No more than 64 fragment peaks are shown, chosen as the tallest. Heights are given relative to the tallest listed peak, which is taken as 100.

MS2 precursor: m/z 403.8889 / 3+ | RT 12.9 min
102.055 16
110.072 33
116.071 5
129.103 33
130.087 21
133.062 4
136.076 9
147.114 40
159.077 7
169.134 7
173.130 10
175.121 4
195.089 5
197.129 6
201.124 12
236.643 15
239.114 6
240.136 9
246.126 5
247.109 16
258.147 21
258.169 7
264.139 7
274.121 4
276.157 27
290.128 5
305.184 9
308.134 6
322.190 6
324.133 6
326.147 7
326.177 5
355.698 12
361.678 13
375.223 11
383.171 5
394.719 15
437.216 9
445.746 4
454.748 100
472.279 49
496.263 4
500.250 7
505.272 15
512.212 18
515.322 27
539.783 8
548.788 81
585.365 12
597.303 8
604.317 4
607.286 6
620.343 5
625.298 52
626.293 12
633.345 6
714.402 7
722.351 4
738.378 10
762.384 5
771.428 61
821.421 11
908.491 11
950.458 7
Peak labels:
147.114: y1
276.157: y2
375.223: y3
472.279: y4
236.643: y4^2
585.365: y5
714.402: y6
771.428: y7
908.491: y8
454.748: y8^2
505.272: y9^2
548.788: y10^2
201.124: b2
625.298: b6
738.378: b7
129.103: y1-H2O
130.087: y1-NH3
258.147: y2-H2O
445.746: y8-H2O^2
496.263: y9-H2O^2
539.783: y10-H2O^2
607.286: b6-H2O
173.130: a2
597.303: a6
169.134: int(PV-CO)
195.089: int(HG)
197.129: int(PV)
239.114: int(TH)
324.133: int(HGE)
326.147: int(STH)
383.171: int(STHG)
437.216: int(HGEL)
102.055: Imm-E
110.072: Imm-H
Candidate sequences:
  LSTHGELPVEK	0.99
Mods: none
Chemical formula: C53H88N14O18
Calculated mass: 1208.6401 Da
Matched intensity: 74%
From protein: sulfate adenylyltransferase (SAMN02745219_03055, A0A1M6L4S9)
Peptide ends: one end was not made by the enzyme
Order not shown by the fragments: none

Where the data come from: Species: Desulfofundulus sp. TPOSR. Enzymatic digestion was performed using trypsin. Setup: Orbitrap Exploris 480, HCD.